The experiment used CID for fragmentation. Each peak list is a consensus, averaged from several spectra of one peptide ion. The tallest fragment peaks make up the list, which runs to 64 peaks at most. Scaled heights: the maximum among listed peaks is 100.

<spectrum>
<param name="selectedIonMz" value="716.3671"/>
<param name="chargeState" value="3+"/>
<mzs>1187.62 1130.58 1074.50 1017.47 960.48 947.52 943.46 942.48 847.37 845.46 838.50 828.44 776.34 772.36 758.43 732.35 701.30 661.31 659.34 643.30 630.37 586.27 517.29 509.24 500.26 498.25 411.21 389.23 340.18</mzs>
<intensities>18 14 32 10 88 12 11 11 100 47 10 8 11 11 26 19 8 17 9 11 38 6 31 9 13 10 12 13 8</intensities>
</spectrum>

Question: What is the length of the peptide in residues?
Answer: A total of 20 residues.

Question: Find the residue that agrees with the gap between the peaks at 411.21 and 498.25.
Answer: Gap of 87.04 observed, consistent with residue mass 87.03 for serine (S).

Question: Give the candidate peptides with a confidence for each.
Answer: APLESYADIGGLDSQIQEIK (very high)

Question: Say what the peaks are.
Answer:
  340.18 int. PLE
  389.23 y3
  411.21 b4
  498.25 b5
  500.26 y4-17
  517.29 y4
  630.37 y5
  643.30 b6-18
  661.31 b6
  732.35 b7
  758.43 y6
  828.44 y7-17
  845.46 y7
  847.37 b8
  943.46 y8-17
  1017.47 b10
  1074.50 b11
  1130.58 y10

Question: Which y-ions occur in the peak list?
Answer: y3, y4, y5, y6, y7 and y10.

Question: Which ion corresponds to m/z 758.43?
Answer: The ion y6 gives the peak at m/z 758.43; it corresponds to the last 6 residues (QIQEIK), charge 1+.

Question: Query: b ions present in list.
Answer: b4, b5, b6, b7, b8, b10 and b11.

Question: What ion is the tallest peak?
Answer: m/z 847.37 is b8: the first 8 residues (APLESYAD), charge 1+.